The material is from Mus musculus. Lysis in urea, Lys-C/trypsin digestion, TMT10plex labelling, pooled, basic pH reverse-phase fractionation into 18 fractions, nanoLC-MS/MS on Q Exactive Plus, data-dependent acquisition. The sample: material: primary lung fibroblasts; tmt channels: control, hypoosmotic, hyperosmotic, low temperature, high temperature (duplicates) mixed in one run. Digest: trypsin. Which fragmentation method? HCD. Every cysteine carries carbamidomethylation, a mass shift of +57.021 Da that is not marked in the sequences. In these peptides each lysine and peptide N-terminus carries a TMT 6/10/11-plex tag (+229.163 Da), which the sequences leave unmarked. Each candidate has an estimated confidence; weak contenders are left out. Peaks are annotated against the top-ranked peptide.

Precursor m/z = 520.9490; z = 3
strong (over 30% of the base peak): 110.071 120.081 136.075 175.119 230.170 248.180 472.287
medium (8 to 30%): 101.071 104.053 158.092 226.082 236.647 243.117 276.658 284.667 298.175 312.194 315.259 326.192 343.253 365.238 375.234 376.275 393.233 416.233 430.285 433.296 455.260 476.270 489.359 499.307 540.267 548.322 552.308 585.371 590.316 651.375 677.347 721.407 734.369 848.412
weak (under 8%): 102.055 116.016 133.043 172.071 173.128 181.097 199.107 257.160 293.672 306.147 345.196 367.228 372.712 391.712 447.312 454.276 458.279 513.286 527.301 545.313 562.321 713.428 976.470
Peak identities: 175.119 is y1 +R, 375.234 is y3 +TV, 472.287 is y4 +P, 236.647 is y4(2+), 585.371 is y5 +L, 713.428 is y6 +Q, 343.253 is b1 +I, 430.285 is b2 +S, 590.316 is b3 +C, 677.347 is b4 +S, 734.369 is b5 +G, 848.412 is b6 +N, 976.470 is b7 +Q, 158.092 is y1-NH3, 257.160 is y2-NH3, 454.276 is y4-H2O, 455.260 is y4-NH3, 315.259 is a1, 562.321 is a3, 298.175 is int(PTV), 312.194 is int(LPT), 101.071 is Q immonium, 133.043 is C(cam) immonium, 230.170 is cleaved tag
Shortlist:
  ISCSGNQLPTVR	firm, 99%
Precursor mass error: -2.6 ppm
Explained intensity: 47%
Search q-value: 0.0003
Species: Mus musculus
Residues whose order the peaks leave open: T10-V11